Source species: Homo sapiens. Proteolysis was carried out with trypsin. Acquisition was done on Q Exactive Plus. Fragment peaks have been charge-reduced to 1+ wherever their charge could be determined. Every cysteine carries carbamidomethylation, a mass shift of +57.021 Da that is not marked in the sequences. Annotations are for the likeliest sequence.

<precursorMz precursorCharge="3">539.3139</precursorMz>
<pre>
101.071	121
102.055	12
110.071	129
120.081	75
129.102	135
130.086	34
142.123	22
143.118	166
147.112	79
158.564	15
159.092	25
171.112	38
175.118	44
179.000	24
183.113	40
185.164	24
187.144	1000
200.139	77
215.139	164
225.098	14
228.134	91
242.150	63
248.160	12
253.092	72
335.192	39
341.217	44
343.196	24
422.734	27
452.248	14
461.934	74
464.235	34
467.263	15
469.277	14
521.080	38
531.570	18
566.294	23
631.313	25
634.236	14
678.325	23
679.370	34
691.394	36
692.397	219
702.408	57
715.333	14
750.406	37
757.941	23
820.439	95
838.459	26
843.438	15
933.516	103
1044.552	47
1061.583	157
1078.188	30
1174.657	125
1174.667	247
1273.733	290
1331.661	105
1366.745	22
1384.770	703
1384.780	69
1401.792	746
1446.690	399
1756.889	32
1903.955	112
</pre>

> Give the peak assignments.
y1 +K (147.112); y2 +T (248.160); y3 +S (335.192); y4 +E (464.235); y6 +KV (691.394); y7 +E (820.439); y8 +I (933.516); y8²⁺ (467.263); y9 +Q (1061.583); y10 +L (1174.667); y11 +V (1273.733); y12 +Q (1401.792); y13²⁺ +I (757.941); b2 +TI (215.139); b3 +Q (343.196); y1-H2O (129.102); y1-NH3 (130.086); y3-H2O²⁺ (159.092); y9-NH3 (1044.552); y12-NH3 (1384.770); y12-H2O²⁺ (692.397); a2 (187.144); internal QV-CO (200.139); internal QV (228.134); internal IQ (242.150); internal IQV (341.217); internal QVLQ (469.277); imm(Q) (101.071); imm(E) (102.055)

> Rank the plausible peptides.
1) TIQVLQIEKVESTK, 0.99